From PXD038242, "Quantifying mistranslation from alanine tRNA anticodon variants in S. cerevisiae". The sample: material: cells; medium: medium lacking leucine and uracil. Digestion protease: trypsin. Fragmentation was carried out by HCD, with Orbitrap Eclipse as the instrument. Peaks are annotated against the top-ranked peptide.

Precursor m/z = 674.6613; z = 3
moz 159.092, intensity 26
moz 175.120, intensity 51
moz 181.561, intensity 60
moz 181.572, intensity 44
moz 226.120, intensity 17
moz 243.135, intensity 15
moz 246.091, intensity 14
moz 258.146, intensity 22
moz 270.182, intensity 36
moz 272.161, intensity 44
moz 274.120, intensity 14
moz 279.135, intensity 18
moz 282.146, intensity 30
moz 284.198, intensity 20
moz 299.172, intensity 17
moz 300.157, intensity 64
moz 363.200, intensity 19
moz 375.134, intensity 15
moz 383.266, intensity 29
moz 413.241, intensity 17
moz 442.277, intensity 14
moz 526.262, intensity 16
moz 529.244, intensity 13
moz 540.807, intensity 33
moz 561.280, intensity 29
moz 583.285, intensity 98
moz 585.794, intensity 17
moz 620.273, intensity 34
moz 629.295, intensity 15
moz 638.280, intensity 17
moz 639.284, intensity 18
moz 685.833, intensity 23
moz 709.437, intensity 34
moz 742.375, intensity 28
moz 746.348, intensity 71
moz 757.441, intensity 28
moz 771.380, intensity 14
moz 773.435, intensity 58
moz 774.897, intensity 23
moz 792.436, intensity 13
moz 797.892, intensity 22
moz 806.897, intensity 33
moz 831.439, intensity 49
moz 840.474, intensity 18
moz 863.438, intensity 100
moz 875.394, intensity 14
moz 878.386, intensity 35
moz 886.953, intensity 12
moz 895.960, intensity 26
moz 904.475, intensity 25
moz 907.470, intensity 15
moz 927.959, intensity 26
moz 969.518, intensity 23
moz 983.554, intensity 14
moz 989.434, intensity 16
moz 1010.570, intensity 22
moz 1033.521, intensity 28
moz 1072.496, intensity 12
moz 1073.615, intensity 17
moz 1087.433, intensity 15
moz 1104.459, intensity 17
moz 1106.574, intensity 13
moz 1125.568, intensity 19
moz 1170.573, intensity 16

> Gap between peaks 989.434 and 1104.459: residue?
A gap of 115.025 fits aspartate (D), residue mass 115.027.

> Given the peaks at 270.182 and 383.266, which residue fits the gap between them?
The separation is 113.084, consistent with leucine or isoleucine (L/I) at residue mass 113.084.

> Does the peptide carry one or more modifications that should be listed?
Yes, list acetylation on K2.

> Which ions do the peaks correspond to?
159.092 is imm W; 175.120 is y1; 270.182 is b2; 363.200 is y3; 383.266 is b3; 526.262 is y4; 583.285 is y5; 746.348 is y6; 875.394 is y7; 989.434 is y8; 1087.433 is y9-NH3; 1104.459 is y9

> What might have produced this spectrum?
* VK[Acetyl]LVSWYDNEYGYSTR [near certain]